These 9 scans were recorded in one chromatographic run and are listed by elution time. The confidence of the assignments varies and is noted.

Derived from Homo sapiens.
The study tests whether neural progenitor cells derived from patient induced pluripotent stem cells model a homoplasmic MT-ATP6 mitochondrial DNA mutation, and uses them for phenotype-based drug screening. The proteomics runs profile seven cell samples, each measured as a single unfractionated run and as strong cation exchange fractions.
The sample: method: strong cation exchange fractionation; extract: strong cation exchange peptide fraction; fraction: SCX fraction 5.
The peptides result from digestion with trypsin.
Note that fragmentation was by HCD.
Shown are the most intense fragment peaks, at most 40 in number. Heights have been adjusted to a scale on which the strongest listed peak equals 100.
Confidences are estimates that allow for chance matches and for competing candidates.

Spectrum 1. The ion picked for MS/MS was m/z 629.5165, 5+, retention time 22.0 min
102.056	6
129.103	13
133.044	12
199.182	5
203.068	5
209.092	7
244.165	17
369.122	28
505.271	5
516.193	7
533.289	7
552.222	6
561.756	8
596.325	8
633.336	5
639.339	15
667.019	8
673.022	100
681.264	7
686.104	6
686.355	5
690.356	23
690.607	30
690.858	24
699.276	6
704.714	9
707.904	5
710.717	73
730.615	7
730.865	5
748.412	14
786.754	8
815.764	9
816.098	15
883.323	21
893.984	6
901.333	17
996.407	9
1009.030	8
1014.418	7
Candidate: QPC(cam)PSESDIITEEDKSKKKGQEEKQPK
Posterior probability: 90%
Chemical formula: C131H219N37O50S; Source protein: PC4 and SFRS1-interacting protein (PSIP1, O75475); Location: 202-228; Neutral mass: 3142.546 Da
Fragment assignments: immonium E at 102.056, y1-H2O at 129.103, immonium C(cam) at 133.044, int SD at 203.068, b2-NH3 at 209.092, y2 at 244.165, b3-NH3 at 369.122, int PSESD at 516.193, b5-H2O at 552.222, y15+++ at 596.325, y16+++ at 639.339, y17+++ at 673.022, b6-H2O at 681.264, b6 at 699.276, y12++ at 707.904, y18+++ at 710.717, y19+++ at 748.412, y20+++ at 786.754, y21+++ at 815.764, y21+++ M+1 at 816.098, b8-H2O at 883.323, y15++ at 893.984, b8 at 901.333, b9-H2O at 996.407, y17++ at 1009.030, b9 at 1014.418

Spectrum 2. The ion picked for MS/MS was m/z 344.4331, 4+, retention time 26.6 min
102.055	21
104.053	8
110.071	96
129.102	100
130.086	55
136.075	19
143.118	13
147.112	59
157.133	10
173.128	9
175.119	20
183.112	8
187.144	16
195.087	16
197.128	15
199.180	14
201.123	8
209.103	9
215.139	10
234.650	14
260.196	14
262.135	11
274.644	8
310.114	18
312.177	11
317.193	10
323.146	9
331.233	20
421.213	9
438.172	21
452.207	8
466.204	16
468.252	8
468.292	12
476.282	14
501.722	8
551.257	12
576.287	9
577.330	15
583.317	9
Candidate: LN(deam)GHQLENHALK
Posterior probability: 60%
Other candidates: LNGHQLEN(deam)HALK, 30%; LNGHQ(deam)LENHALK, 5%
The site of the modification is ambiguous.
Source protein: Insulin-like growth factor 2 mRNA-binding protein 1 (IGF2BP1, Q9NZI8); Location: 139-150; Neutral mass: 1373.703 Da
Fragment assignments, assuming the first: immonium E at 102.055, immonium H at 110.071, y1-H2O at 129.102, y1-NH3 at 130.086, y1 at 147.112, int GH at 195.087, a2 at 201.123, int HA at 209.103, y4++ at 234.650, y2 at 260.196, int N(deam)GH at 310.114, int GHQ at 323.146, y3 at 331.233, y11+++ at 421.213, int N(deam)GHQ at 438.172, y8-NH3++ at 468.252, y4 at 468.292, b5 at 551.257

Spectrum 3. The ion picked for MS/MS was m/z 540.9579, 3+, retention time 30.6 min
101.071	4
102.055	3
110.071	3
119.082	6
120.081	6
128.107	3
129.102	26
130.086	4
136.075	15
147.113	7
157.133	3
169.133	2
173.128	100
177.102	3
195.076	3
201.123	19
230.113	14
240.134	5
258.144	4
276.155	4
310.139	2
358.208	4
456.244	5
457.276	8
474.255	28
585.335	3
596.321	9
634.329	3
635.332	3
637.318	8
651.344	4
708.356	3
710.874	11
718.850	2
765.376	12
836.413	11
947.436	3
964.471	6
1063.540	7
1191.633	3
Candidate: SLTQKVQAGAYPTEK
Posterior probability: 99%
Chemical formula: C71H117N19O24; Source protein: Neuroguidin (NGDN, Q8NEJ9); Location: 34-48; Neutral mass: 1619.852 Da
Fragment assignments: immonium Q at 101.071, immonium E at 102.055, y1-H2O at 129.102, y1-NH3 at 130.086, immonium Y at 136.075, y1 at 147.113, a2 at 173.128, b2 at 201.123, int TQ at 230.113, y2-H2O at 258.144, y2 at 276.155, int TQK at 358.208, y4-H2O at 456.244, int TQKV at 457.276, y4 at 474.255, y11++ at 596.321, y5 at 637.318, y12-H2O++ at 651.344, y6 at 708.356, y13++ at 710.874, y7 at 765.376, y8 at 836.413, y9-NH3 at 947.436, y9 at 964.471, y10 at 1063.540, y11 at 1191.633

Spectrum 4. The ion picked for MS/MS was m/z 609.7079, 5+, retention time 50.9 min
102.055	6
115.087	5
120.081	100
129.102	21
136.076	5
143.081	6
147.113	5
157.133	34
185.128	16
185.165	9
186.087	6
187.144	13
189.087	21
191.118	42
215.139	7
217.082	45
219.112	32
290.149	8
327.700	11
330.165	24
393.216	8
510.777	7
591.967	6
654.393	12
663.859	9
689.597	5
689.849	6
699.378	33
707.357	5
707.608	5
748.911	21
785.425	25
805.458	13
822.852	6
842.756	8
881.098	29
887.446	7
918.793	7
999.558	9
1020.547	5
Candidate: FAALDNEEEDKEEEIIKEKEPPKQGK at M+1
Posterior probability: 60%
Neutral mass: 3043.503 Da (M+1 peak)
Fragment assignments: immonium E at 102.055, immonium F at 120.081, y1-H2O at 129.102, y1 at 147.113, a2 at 191.118, b2 at 219.112, b3 at 290.149, y6++ at 327.700, y6 at 654.393, y21+++ at 842.756, y22+++ at 881.098, y23+++ at 918.793

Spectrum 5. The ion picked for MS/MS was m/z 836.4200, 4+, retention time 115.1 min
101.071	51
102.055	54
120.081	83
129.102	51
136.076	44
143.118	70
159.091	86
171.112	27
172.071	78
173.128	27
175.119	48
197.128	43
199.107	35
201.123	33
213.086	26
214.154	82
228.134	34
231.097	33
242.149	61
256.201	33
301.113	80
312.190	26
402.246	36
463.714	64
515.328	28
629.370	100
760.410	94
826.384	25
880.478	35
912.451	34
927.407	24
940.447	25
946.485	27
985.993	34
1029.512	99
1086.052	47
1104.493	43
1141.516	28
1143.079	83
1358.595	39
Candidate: QLTEEQNTLNISFQQATHQLEEKENQIK at M+1
Posterior probability: 55%
Neutral mass: 3341.651 Da (M+1 peak)
Fragment assignments: a1 at 101.071, immonium E at 102.055, immonium F at 120.081, y1-H2O at 129.102, a2 at 214.154, b2 at 242.149, b8-NH3 at 927.407, y16++ at 985.993, y17++ at 1029.512, y18++ at 1086.052, y19++ at 1143.079

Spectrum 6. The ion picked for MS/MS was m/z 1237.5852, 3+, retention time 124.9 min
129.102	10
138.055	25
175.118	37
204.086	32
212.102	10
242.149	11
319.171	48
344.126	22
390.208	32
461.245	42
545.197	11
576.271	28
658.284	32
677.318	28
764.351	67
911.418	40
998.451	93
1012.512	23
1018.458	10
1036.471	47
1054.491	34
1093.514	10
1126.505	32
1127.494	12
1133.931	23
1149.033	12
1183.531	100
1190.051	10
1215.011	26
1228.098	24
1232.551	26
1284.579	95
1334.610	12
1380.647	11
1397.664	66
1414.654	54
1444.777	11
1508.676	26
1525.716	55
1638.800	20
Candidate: STSTPNVHMVSTTAPMDSNLIQLTGQSFSTDAAGSR at M+1
Posterior probability: 90%
Chemical formula: C153H249N45O58S2; Source protein: Serine/threonine-protein kinase A-Raf (ARAF, P10398); Location: 212-247; Neutral mass: 3709.734 Da (M+1 peak)
Fragment assignments: y1 at 175.118, int PN at 212.102, int IQ at 242.149, y3 at 319.171, int PMD at 344.126, y4 at 390.208, y5 at 461.245, int PMDSN at 545.197, y6 at 576.271, int PMDSNL at 658.284, y7 at 677.318, y8 at 764.351, y9 at 911.418, y10 at 998.451, b20++ at 1036.471, b10 at 1054.491, y11 at 1126.505, y12 at 1183.531, y13 at 1284.579, y14 at 1397.664, b14 at 1414.654, y15 at 1525.716, y16 at 1638.800

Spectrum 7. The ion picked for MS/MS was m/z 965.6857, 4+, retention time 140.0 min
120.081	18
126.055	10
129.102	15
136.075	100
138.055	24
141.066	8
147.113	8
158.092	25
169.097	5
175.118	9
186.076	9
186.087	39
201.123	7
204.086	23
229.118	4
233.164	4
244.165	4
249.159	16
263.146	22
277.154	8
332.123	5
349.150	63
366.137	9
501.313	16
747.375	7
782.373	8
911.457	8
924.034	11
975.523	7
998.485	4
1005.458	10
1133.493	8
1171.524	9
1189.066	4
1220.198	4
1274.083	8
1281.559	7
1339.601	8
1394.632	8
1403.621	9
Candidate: NAYLNNSNYEEGDEYFDKNLALFEEEMDTRPK at M+1
Posterior probability: 75%
Other candidates: NAYLNNSNYEEGDEYFDKN(deam)LALFEEEMDTRPK, 10%
Source protein: Solute carrier family 12 member 6 (SLC12A6, Q9UHW9); Location: 114-145; Neutral mass: 3858.714 Da (M+1 peak)
Fragment assignments, assuming the first: immonium F at 120.081, y1-H2O at 129.102, immonium Y at 136.075, y1 at 147.113, a2 at 158.092, b2 at 186.087, y2 at 244.165, int YL-CO at 249.159, int YL at 277.154, b3-NH3 at 332.123, b3 at 349.150, y4 at 501.313, y6 at 747.375, y8 at 1005.458, y21++ at 1274.083

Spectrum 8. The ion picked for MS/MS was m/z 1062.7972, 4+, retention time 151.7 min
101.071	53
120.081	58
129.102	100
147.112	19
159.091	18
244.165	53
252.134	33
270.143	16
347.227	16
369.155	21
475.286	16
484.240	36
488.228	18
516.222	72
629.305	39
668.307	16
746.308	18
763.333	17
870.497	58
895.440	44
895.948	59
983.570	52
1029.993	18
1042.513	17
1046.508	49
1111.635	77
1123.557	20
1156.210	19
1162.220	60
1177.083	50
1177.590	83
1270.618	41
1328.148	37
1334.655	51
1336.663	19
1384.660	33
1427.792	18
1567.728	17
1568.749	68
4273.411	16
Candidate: LKEVEGTLLQPATVDNWSQIQSFEAKPDDLLIC(cam)TYPK at M+1
Posterior probability: 90%
Chemical formula: C191H300N46O61S; Source protein: Sulfotransferase 1C2 (SULT1C2, O00338); Location: 13-49; Neutral mass: 4247.160 Da (M+1 peak)
Fragment assignments: immonium Q at 101.071, immonium F at 120.081, y1-H2O at 129.102, y1 at 147.112, immonium W at 159.091, y2 at 244.165, int PAT-H2O at 252.134, int PAT at 270.143, int PATVD at 484.240, int NWSQ at 516.222, y5 at 668.307, b8 at 870.497, b9 at 983.570, b28+++ at 1042.513, b10 at 1111.635, y20++ at 1177.083, y20++ M+1 at 1177.590, y11 at 1334.655, y23++ at 1384.660, y27++ at 1568.749

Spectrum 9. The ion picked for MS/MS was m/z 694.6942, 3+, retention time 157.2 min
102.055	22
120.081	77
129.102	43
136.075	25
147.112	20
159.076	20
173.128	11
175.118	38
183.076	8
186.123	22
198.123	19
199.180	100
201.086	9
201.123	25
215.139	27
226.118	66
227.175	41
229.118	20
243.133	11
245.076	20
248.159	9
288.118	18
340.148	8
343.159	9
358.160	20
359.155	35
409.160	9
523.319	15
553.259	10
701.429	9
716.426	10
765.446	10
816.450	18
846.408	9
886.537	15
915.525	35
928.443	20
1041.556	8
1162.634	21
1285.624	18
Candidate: ILEDLNVDEFEEIFKTK
Posterior probability: 90%
Chemical formula: C95H148N20O32; Source protein: Formin-like protein 2 (FMNL2, Q96PY5); Location: 652-668; Neutral mass: 2081.061 Da
Fragment assignments: immonium E at 102.055, immonium F at 120.081, y1-H2O at 129.102, y1 at 147.112, a2 at 199.180, b2 at 227.175, y2 at 248.159, int LED-H2O at 340.148, int DLN at 343.159, int LED at 358.160, y4 at 523.319, y6 at 765.446, y15++ at 928.443, y8 at 1041.556, y10 at 1285.624